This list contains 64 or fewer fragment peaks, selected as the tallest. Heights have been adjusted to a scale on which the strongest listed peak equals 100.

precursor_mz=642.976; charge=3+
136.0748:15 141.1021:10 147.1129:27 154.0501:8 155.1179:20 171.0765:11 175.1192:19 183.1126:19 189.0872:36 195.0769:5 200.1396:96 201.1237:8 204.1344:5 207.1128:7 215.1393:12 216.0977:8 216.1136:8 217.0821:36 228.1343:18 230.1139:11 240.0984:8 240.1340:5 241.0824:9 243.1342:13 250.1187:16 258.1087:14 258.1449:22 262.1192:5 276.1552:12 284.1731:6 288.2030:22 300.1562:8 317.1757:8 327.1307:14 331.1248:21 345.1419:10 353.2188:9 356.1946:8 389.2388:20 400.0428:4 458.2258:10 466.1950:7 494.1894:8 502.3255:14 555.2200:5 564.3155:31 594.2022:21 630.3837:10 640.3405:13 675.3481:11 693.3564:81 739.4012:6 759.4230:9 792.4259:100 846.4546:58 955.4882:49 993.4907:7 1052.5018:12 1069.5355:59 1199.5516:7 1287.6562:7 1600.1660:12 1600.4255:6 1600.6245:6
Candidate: NIQESFNTM(ox)SEQLLEK
Probability correct: 99%
Other possibilities: none
Mods: oxidation on M9; Formula: C81H131N21O31S; Calculated monoisotopic mass: 1925.9041 Da; Matched intensity: 29%; Bonds covered: 10 of 15; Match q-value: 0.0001; From protein: HAMP domain-containing protein (A0A5K4F9F2); Position in protein: 32-47; Species: Schistosoma mansoni; Measured neutral mass: 1925.906 Da; Order not fixed by the main ion series: N1-I2, E4-T8
Peak annotations:
ion	m/z
y1+	147.11
a2+	200.14
b2+	228.13
y2-H2O+	258.14
y2+	276.16
internal-QES-H2O	327.13
internal-QES	345.14
b3+	356.19
y3+	389.24
internal-IQES	458.23
y4+	502.33
y5+	630.38
y6+	759.42
y7+	846.45
y8+	993.49

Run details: In terms of species, the sample is from Schistosoma mansoni. Digestion: trypsin.